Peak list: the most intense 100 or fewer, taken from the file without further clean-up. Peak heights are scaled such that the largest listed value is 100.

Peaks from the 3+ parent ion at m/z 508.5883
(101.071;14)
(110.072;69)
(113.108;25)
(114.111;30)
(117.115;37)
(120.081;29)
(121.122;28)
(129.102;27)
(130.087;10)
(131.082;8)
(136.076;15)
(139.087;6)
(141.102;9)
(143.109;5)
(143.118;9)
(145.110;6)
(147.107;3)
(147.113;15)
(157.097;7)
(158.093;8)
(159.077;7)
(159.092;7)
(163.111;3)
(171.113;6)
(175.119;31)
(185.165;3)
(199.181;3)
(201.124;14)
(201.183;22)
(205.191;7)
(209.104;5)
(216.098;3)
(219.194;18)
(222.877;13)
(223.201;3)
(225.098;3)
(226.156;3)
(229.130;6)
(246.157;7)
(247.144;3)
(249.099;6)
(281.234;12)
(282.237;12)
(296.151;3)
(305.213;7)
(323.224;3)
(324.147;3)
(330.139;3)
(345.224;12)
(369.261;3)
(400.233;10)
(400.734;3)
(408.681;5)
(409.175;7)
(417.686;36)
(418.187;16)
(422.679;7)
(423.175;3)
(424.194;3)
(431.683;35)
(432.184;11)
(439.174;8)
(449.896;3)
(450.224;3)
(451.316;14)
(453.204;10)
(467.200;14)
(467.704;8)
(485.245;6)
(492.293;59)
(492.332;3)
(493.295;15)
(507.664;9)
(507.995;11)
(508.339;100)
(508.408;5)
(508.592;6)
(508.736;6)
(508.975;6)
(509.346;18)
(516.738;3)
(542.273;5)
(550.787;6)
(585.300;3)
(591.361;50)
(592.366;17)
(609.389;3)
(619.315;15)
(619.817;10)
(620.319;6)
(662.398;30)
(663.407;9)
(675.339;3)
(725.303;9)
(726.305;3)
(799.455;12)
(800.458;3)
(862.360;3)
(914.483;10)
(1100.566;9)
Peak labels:
- y1 +R, 175.12
- y2 +A, 246.16
- y3 +V, 345.22
- y4 +F, 492.29
- y5 +V, 591.36
- y6 +A, 662.40
- y7 +H, 799.46
- y7^2+, 400.23
- y8 +D, 914.48
- y9 +W, 1100.57
- y9^2+, 550.79
- y10^2+ +H, 619.32
- b2 +AS, 159.08
- b4 +QH, 424.19
- b6 +WD, 725.30
- b7 +H, 862.36
- b7^2+, 431.68
- b8^2+ +A, 467.20
- b9^2+ +V, 516.74
- y1-NH3, 158.09
- y2-NH3, 229.13
- y9-NH3^2+, 542.27
- b7-H2O^2+, 422.68
- b7-NH3^2+, 423.18
- a2, 131.08
- precursor^3+, 508.59
- internal AV-CO, 143.12
- internal AV, 171.11
- internal HA, 209.10
- internal SQ, 216.10
- internal VF, 247.14
- internal HW-CO, 296.15
- internal HW, 324.15
- internal HWD, 439.17
- Imm-Q, 101.07
- Imm-H, 110.07
- Imm-F, 120.08
- Imm-W, 159.09
- y7^2+ 13C, 400.73
- b7^2+ 13C, 432.18
- b8^2+ 13C, 467.70
- y4 13C, 493.30
- y5 13C, 592.37
- y10^2+ 13C, 619.82
- y10^2+ 13C2, 620.32
- y6 13C, 663.41
- b6 13C, 726.31
- y7 13C, 800.46
Interpretation: ASQHWDHAVFVAR
Estimated probability: 0.99
Modified residues: none
Chemical formula: C69H98N22O18
Cleavages seen: 11 of 12

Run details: Taxon: Homo sapiens. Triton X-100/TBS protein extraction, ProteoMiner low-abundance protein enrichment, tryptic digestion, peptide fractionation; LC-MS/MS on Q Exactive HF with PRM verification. Fragmentation method: HCD.